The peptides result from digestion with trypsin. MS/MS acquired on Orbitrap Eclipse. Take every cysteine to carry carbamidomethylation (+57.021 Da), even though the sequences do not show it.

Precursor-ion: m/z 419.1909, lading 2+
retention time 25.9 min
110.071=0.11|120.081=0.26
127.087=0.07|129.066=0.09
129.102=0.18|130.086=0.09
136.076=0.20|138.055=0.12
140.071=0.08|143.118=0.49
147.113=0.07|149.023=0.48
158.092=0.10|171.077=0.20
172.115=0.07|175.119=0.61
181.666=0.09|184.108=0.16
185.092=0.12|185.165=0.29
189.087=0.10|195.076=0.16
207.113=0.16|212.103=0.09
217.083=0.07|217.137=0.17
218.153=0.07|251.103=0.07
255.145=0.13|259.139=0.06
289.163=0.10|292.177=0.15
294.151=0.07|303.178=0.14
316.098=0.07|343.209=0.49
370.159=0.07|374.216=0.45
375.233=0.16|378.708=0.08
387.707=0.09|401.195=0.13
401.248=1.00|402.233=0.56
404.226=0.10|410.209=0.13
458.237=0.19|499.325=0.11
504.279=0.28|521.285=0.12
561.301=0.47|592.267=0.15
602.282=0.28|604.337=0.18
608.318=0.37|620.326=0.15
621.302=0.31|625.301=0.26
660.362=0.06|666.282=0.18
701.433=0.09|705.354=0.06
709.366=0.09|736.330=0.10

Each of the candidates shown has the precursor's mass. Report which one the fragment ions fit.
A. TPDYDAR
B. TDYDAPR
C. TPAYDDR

Answer: B
Matched fragment ions of the b and y series: 2 for A, 6 for B and 2 for C.

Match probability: 0.98
Annotated peaks:
immonium Y	136.076
y1-NH3	158.092
y1	175.119
a2	189.087
b2	217.083
y2-NH3	255.145
y3	343.209
y4	458.237
y5	621.302
y6	736.330